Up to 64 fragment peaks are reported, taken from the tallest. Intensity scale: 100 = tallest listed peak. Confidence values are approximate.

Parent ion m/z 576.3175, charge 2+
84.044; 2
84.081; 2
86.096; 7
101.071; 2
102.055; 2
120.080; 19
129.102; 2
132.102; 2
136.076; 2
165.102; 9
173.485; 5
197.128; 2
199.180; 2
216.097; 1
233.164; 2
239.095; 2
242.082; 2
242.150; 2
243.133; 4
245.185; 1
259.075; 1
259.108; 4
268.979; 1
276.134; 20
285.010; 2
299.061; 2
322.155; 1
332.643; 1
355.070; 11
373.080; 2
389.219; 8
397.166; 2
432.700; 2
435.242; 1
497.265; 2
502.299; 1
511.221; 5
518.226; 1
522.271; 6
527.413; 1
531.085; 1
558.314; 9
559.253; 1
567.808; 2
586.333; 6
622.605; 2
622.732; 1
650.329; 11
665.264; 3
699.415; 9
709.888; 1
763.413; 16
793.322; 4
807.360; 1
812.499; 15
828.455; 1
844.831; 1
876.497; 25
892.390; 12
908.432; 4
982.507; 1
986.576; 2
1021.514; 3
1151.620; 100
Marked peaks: 322.155 -> y2+, 435.242 -> y3+, 522.271 -> y4+, 650.329 -> y5+, 763.413 -> y6+, 876.497 -> y7+, 276.134 -> b2+, 389.219 -> b3+, 502.299 -> b4+, 986.576 -> b8+, 102.055 -> y1-CH4SO+, 586.333 -> y5-CH4SO+, 699.415 -> y6-CH4SO+, 812.499 -> y7-CH4SO+, 259.108 -> b2-NH3+, 567.808 -> precursor-NH3++, 1151.620 -> precursor+, 84.044 -> imm. Q-NH3, 86.096 -> imm. L/I, 101.071 -> imm. Q, 120.080 -> imm. F
Best candidate: FQIIQSIRM(ox)
Conf.: 0.99
Theoretical neutral mass: 1150.6169 Da | Matched intensity: 68% | Bond coverage: 7 of 8 | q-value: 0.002 | Order not fixed by the main ion series: F1-Q2

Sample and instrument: The sample under study is from Homo sapiens. Sample details: run type: fraction series; strain: SK-N-MC expressing HLA-A*02:01; material: cells; health: Ewing sarcoma; treatment: untreated; extract: HLA class I peptides (bb7.2 immunoprecipitation); fraction: 9. Protease: none. Spectrometer: Orbitrap Fusion.